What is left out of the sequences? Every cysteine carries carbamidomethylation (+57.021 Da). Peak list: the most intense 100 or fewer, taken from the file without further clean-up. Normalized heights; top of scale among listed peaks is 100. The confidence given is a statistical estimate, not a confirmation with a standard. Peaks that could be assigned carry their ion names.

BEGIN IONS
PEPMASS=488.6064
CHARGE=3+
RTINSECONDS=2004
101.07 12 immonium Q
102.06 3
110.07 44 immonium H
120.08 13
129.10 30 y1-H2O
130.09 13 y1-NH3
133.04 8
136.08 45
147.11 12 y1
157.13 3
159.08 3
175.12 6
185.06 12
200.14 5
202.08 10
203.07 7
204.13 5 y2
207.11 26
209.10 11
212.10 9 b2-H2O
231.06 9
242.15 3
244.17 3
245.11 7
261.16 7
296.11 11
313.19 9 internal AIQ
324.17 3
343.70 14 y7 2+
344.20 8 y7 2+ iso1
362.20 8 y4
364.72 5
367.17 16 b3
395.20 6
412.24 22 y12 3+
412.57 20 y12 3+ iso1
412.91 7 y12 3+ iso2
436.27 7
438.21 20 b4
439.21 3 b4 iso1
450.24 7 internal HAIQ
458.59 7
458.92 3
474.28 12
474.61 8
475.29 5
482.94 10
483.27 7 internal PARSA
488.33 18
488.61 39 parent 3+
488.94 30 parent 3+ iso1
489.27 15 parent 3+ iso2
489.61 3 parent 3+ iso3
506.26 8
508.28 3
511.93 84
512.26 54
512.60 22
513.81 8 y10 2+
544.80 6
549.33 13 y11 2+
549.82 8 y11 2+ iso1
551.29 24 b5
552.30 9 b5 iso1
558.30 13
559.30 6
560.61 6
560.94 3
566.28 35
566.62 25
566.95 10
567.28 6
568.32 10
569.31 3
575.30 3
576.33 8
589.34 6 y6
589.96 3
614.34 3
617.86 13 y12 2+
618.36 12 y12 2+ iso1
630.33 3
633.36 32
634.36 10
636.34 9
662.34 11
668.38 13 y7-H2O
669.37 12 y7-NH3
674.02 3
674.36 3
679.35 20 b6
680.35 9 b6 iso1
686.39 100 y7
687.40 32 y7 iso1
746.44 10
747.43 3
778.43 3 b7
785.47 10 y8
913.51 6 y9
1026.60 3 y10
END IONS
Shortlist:
1. (+43.01)-SVHAIQVPARSAGK (99%)
PTMs: carbamylation on the N-terminus
From protein: Zinc finger protein with KRAB and SCAN domains 2 (ZKSCAN2, Q63HK3)
Taxon: Homo sapiens
Precursor neutral mass: 1462.797 Da
Residues the ladder does not order: S1-V2, A9-R10, S11-A12

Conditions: Taxonomy: Homo sapiens. The sample: strain: U2OS; treatment: hydroxyurea; time: 2 h; extract: His10-SUMO-2 conjugate purification (denaturing). Digested with trypsin. Which fragmentation method? HCD.